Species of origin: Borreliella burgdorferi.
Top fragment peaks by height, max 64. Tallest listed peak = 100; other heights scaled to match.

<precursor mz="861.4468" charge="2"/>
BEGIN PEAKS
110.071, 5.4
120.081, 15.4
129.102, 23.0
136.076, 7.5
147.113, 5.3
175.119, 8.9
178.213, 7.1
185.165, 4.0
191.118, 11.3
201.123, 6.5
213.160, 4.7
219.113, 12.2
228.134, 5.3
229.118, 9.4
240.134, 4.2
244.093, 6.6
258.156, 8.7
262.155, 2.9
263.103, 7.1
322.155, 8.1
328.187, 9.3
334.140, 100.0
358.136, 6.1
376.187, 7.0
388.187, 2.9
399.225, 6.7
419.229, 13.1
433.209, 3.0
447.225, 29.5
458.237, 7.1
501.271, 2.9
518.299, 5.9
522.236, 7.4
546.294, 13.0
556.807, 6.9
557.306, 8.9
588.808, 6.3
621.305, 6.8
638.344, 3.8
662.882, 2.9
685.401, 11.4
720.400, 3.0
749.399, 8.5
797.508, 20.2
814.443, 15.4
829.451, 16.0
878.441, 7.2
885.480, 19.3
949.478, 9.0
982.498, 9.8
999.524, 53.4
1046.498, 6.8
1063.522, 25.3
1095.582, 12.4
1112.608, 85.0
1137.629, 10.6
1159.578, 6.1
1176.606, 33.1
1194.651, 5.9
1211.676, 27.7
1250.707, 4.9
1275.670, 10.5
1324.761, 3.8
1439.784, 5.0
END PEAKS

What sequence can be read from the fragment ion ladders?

At charge 2+, a precursor m/z of 861.4468 gives a neutral mass of 1720.879 Da.

y-ion series, C-terminus onward, starting at 19.018 (water plus a proton):
y1 175.119: +156.101 = R
y2 322.155: +147.036 = M(+15.99)
y4 522.236: +200.081 = a mass that would fit A + E
y5 621.305: +99.069 = V
y6 749.399: +128.094 = K
y7 878.441: +129.042 = E
y8 949.478: +71.037 = A
y9 1063.522: +114.044 = N
y10 1176.606: +113.084 = L/I
y11 1275.670: +99.064 = V
Step from the final y ion to the whole peptide (MH+): 446.22 = a gap that this step does not resolve

b ladder as read from the N-terminus, with a proton (1.007) as the base:
b2 219.113: +218.106 = a mass that would fit A + F
b3 334.140: +115.027 = D
b4 447.225: +113.085 = L/I
b5 546.294: +99.069 = V

Partial sequence: [gap 218.106]DLVLNAEKV[gap 200.081]M[Oxidation]R. L = Leu or Ile.

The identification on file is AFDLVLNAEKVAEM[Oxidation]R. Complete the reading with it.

AF accounts for the 218.106 gap (calc. 218.106).
AE accounts for the 200.081 gap (calc. 200.080).
Calculated mass 1720.882 Da; observed 1720.879 Da.

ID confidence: secure, 99%
Labelled peaks: 120.081 is immonium F | 175.119 is y1 | 191.118 is a2 | 219.113 is b2 | 258.156 is y2-64 | 322.155 is y2 | 328.187 is DLV internal | 334.140 is b3 | 376.187 is FDL internal | 419.229 is a4 | 447.225 is b4 | 458.237 is y4-64 | 518.299 is a5 | 522.236 is y4 | 546.294 is b5 | 556.807 is y10-64(2+) | 557.306 is y5-64 | 588.808 is y10(2+) | 621.305 is y5 | 638.344 is y11(2+) | 685.401 is y6-64 | 749.399 is y6 | 814.443 is y7-64 | 829.451 is precursor-64(2+) | 878.441 is y7 | 885.480 is y8-64 | 949.478 is y8 | 999.524 is y9-64 | 1046.498 is y9-17 | 1063.522 is y9 | 1112.608 is y10-64 | 1159.578 is y10-17 | 1176.606 is y10 | 1211.676 is y11-64 | 1275.670 is y11 | 1324.761 is y12-64 | 1439.784 is y13-64